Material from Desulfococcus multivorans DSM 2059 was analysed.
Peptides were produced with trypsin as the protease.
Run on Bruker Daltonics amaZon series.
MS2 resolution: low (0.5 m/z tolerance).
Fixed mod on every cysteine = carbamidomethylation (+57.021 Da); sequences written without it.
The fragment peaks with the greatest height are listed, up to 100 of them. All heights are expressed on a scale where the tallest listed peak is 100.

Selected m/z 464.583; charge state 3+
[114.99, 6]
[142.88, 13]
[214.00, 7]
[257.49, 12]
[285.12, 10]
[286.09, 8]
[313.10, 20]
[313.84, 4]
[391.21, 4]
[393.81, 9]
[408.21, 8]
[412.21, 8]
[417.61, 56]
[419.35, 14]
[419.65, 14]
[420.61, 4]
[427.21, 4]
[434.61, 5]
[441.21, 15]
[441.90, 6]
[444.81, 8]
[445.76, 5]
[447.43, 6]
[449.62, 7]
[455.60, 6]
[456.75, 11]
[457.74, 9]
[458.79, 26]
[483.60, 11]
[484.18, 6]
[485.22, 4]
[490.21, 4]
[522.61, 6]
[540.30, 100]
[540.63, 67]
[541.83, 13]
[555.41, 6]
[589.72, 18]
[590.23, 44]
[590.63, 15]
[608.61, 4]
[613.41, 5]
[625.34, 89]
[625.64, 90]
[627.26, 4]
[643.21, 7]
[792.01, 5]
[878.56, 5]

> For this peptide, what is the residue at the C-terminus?
R (arginine).

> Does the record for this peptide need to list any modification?
Negative.

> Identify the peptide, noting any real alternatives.
AAAVIEGHETHTR - high, 99%

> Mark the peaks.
{"y5": 643.21, "y7^2+": 419.35, "y8^2+": 483.60, "y9^2+": 540.30, "y10^2+": 590.23, "y10^3+": 393.81, "y11^2+": 625.64, "y11^3+": 417.61, "y12^3+": 441.21, "b2": 142.88, "b3": 214.00, "b4": 313.10, "b6": 555.41, "b9": 878.56, "b10^2+": 490.21, "b5-18": 408.21, "a2": 114.99, "a4": 285.12, "prec-18^3+": 458.79}

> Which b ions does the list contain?
b2, b3, b4, b6, b9 and b10.

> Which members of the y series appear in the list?
y5, y7, y8, y9, y10, y11 and y12.

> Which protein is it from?
Glyceraldehyde 3-phosphate dehydrogenase, NAD(P) binding domain-containing protein (dsmv_0565, S7TGY4), residues 341 to 353.